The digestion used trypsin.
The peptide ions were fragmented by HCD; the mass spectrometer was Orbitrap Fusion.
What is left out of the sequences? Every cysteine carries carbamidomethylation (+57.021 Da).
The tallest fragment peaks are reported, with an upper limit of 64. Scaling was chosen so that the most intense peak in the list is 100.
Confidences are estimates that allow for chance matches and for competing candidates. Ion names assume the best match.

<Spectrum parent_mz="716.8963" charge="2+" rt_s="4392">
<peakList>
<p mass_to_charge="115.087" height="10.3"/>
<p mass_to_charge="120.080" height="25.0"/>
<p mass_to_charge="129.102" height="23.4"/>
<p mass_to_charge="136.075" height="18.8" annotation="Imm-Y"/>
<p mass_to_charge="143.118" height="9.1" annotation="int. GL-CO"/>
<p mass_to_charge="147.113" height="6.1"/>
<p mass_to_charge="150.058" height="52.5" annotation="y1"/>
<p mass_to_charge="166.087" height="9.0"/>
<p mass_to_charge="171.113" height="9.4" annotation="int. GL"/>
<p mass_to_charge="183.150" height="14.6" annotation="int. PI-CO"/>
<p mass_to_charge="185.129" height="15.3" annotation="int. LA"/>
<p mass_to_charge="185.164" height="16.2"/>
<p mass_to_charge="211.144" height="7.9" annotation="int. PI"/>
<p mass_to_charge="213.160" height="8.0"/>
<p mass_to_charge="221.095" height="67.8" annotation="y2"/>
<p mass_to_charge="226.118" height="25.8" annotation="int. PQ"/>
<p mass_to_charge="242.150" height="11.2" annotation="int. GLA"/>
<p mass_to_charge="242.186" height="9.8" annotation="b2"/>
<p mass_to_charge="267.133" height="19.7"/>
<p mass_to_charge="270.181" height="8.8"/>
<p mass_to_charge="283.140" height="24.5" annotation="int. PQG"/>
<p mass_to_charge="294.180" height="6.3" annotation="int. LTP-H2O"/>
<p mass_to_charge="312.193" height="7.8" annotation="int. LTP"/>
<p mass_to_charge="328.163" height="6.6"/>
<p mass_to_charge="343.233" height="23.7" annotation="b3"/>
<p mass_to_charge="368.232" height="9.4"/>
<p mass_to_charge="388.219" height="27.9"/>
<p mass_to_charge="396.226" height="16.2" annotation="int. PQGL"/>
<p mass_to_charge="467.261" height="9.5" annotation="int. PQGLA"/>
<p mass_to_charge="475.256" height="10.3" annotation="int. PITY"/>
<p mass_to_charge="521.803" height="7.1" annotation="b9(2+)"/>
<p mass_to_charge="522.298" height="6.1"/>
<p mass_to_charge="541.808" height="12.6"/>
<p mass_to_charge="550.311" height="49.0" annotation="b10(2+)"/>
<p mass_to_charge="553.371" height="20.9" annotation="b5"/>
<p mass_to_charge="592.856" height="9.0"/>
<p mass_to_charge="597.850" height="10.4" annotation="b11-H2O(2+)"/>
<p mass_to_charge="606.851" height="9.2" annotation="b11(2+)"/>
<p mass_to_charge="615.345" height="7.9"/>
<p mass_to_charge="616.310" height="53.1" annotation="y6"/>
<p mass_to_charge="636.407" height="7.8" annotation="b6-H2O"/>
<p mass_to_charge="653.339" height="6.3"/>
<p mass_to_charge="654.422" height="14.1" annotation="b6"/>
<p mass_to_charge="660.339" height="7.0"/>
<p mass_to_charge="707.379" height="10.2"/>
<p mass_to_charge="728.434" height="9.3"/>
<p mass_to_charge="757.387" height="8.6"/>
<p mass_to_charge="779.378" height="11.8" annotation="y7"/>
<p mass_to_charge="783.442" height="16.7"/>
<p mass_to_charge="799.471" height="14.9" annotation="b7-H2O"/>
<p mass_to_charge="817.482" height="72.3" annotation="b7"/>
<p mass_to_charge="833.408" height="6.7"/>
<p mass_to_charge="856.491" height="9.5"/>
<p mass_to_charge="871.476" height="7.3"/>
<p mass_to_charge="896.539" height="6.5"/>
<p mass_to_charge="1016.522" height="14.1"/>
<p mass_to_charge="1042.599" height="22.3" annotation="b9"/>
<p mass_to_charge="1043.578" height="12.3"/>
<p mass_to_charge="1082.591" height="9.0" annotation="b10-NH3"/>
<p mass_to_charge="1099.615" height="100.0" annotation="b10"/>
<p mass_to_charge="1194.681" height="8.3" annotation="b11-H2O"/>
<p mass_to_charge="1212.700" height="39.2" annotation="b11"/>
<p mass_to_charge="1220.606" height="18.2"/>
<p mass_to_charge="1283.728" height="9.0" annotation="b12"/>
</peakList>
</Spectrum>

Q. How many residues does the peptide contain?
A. A total of 13 residues.

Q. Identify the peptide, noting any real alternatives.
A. KLTPITYPQGLAM
Chance of being right: 99%

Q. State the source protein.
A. Ras-related C3 botulinum toxin substrate 1 (Rac1, Q6RUV5), residues 133 to 145 (other genes whose proteins hold it: 1).